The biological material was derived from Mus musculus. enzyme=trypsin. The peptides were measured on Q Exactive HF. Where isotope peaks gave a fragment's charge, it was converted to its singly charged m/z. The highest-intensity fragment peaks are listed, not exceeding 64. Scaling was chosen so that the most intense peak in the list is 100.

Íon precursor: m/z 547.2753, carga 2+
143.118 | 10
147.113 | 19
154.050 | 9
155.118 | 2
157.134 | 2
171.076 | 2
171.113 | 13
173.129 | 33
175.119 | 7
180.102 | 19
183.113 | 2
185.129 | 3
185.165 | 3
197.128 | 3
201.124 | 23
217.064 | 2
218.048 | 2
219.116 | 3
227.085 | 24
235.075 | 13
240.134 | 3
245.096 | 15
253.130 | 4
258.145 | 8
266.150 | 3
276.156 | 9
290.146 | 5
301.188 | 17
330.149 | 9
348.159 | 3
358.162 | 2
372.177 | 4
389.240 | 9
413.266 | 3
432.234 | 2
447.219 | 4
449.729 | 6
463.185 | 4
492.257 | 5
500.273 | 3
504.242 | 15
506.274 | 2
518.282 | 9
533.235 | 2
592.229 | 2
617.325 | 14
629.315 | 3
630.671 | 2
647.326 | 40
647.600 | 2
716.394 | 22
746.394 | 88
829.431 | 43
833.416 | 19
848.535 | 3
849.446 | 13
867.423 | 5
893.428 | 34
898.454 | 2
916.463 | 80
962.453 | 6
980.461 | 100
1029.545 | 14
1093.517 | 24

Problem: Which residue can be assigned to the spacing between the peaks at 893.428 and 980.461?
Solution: The gap is 87.033, which matches serine (S), residue mass 87.032.

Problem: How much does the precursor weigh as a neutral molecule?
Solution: The expression (m/z − 1.00728) × 2 evaluates to 1092.536 Da.

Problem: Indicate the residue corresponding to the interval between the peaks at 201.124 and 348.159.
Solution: Gap of 147.035 observed, consistent with residue mass 147.035 for methionine (M) with oxidation.

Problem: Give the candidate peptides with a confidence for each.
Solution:
- ISM(ox)VEELEK - near certain, 99%

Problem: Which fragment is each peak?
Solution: 147.11 -> y1, 173.13 -> a2, 183.11 -> b2-18, 201.12 -> b2, 217.06 -> int SM(ox)-18, 235.08 -> int SM(ox), 258.15 -> y2-18, 276.16 -> y2, 330.15 -> b3-18, 348.16 -> b3, 358.16 -> int VEE, 372.18 -> int EEL, 389.24 -> y3, 463.19 -> int SM(ox)VE, 500.27 -> y4-18, 518.28 -> y4, 629.32 -> y5-18, 647.33 -> y5, 746.39 -> y6, 829.43 -> y7-64, 893.43 -> y7, 916.46 -> y8-64, 962.45 -> y8-18, 980.46 -> y8